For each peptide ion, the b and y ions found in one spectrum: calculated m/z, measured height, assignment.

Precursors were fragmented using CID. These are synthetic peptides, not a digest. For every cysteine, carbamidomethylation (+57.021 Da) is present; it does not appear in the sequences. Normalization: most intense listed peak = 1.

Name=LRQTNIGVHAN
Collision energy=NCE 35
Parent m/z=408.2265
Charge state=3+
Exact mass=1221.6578
133.061 -- 0.010 y1, 204.098 -- 0.010 y2, 249.127 -- 0.080 y5(2+), 250.153 -- 0.020 b4(2+), 270.192 -- 0.020 b2, 305.669 -- 0.120 y6(2+), 307.174 -- 0.250 b5(2+), 341.157 -- 0.160 y3,
362.690 -- 0.020 y7(2+), 363.716 -- 0.580 b6(2+), 392.227 -- 0.090 b7(2+), 398.251 -- 0.040 b3, 440.225 -- 0.210 y4, 441.761 -- 0.010 b8(2+), 497.247 -- 1.000 y5, 499.299 -- 0.060 b4,
510.291 -- 0.030 b9(2+), 545.809 -- 0.050 b10(2+), 555.294 -- 0.010 y10(2+), 610.331 -- 0.140 y6, 613.342 -- 0.250 b5, 726.426 -- 0.030 b6
//

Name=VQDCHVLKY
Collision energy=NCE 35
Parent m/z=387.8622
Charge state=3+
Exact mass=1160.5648
182.081 -- 0.068 y1, 228.134 -- 0.193 b2, 310.176 -- 0.045 y2, 320.629 -- 0.057 b5(2+), 330.197 -- 0.023 y5(2+), 343.161 -- 0.159 b3, 370.163 -- 0.045 b6(2+), 410.213 -- 0.511 y6(2+),
423.260 -- 0.091 y3, 467.726 -- 1.000 y7(2+), 490.753 -- 0.068 b8(2+), 531.755 -- 0.364 y8(2+), 640.251 -- 0.023 b5, 659.388 -- 0.011 y5, 852.403 -- 0.011 b7
//

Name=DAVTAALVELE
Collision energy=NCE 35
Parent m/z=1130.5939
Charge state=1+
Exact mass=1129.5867
529.262 -- 0.050 b6, 602.340 -- 0.010 y5, 642.346 -- 0.200 b7, 673.377 -- 0.020 y6, 741.414 -- 0.390 b8, 845.461 -- 0.020 y8, 870.457 -- 0.660 b9, 983.541 -- 1.000 b10,
1015.567 -- 0.020 y10
//

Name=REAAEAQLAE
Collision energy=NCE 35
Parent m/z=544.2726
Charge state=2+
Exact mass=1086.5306
219.098 -- 0.090 y2, 332.182 -- 0.050 y3, 378.685 -- 0.030 b7(2+), 428.225 -- 0.030 b4, 435.227 -- 0.460 b8(2+), 460.240 -- 0.030 y4, 470.746 -- 1.000 b9(2+), 531.277 -- 0.030 y5,
557.268 -- 0.050 b5, 628.305 -- 0.050 b6, 756.363 -- 0.170 b7, 869.448 -- 0.270 b8, 940.485 -- 0.140 b9
//

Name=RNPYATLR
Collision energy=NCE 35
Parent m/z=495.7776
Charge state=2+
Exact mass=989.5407
175.119 -- 0.340 y1, 271.151 -- 0.260 b2, 288.203 -- 0.040 y2, 352.180 -- 0.030 b6(2+), 360.706 -- 0.040 y6(2+), 389.251 -- 0.040 y3, 408.722 -- 0.020 b7(2+), 417.727 -- 0.010 y7(2+),
460.288 -- 0.080 y4, 531.267 -- 0.120 b4, 602.305 -- 0.280 b5, 623.351 -- 0.050 y5, 703.352 -- 0.400 b6, 720.404 -- 1.000 y6, 816.436 -- 0.570 b7, 834.447 -- 0.640 y7
//

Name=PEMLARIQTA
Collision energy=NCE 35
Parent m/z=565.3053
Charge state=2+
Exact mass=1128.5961
191.103 -- 0.076 y2, 227.103 -- 0.333 b2, 319.161 -- 0.045 y3, 330.195 -- 0.015 y6(2+), 349.686 -- 0.030 b6(2+), 358.143 -- 0.303 b3, 386.737 -- 0.015 y7(2+), 406.228 -- 0.061 b7(2+),
432.245 -- 0.076 y4, 452.258 -- 0.076 y8(2+), 470.258 -- 1.000 b8(2+), 471.227 -- 0.500 b4, 516.779 -- 0.121 y9(2+), 520.781 -- 0.849 b9(2+), 542.264 -- 0.515 b5, 588.346 -- 0.227 y5,
659.383 -- 0.545 y6, 698.365 -- 0.288 b6, 772.468 -- 0.500 y7, 811.449 -- 0.258 b7, 903.508 -- 0.818 y8, 939.508 -- 0.364 b8, 1032.551 -- 0.091 y9
//